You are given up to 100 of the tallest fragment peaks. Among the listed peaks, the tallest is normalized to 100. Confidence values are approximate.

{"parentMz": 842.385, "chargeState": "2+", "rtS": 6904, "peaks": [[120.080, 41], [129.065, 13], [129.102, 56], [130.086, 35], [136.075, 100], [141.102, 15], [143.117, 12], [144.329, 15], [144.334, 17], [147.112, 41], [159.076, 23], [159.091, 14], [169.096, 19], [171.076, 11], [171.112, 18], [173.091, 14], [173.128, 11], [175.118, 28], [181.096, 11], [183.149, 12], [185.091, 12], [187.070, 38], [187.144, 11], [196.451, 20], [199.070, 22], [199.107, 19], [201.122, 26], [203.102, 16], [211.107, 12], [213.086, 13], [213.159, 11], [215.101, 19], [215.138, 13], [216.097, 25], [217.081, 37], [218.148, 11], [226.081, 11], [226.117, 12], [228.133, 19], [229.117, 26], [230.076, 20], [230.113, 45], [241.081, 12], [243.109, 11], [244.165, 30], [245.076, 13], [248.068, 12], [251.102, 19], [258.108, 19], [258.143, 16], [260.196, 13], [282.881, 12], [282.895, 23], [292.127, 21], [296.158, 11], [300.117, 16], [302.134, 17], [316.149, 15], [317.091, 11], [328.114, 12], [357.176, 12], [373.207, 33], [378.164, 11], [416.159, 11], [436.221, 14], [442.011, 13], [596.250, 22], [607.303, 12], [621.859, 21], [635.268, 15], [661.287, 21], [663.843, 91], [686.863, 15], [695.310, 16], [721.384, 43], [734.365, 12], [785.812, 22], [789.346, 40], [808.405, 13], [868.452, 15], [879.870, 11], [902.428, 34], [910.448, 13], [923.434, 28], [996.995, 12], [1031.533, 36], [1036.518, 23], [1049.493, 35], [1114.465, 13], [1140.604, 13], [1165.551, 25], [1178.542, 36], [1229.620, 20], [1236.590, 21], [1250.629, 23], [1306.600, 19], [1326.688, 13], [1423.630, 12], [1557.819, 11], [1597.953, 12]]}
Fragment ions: 175.118 -> y1 +R, 661.287 -> y5, 789.346 -> y6 +Q, 902.428 -> y7 +I, 1049.493 -> y8 +F, 1178.542 -> y9 +E, 1306.600 -> y10 +Q, 215.101 -> b2 +(ac)-AT, 378.164 -> b3 +Y, 635.268 -> b5 +QE, 120.080 -> imm. F, 136.075 -> imm. Y
Top candidate: (ac)-ATYQEFIQQNEDR 98%
Elemental formula: C72H106N20O27; Calculated monoisotopic mass: 1682.7536 Da; Share of listed intensity explained: 19%; Bond coverage: 8 of 12; Protein match: Protein transport protein SEC23 (SEC23B, A0A671TXD4); Taxon: Sparus aurata; Observed mass: 1682.755 Da; Stretches of unproven order: A1-T2, Q9-D12
Another precursor seems to contribute: TDTEAELDLVC(cam)SMAK/2 at m/z 841.88, with 147.112 -> y1, 217.081 -> b2, 218.148 -> y2, 436.221 -> y4, 596.250 -> y5, 808.405 -> y7, 923.434 -> y8, 1036.518 -> y9, 1165.551 -> y10, 1236.590 -> y11

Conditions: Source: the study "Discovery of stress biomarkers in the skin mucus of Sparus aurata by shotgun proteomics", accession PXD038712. The sample derives from Sparus aurata. Sample conditions: material: skin mucus; treatment: repeated net-handling. Digestion protease: trypsin. The instrument in this experiment was Q Exactive.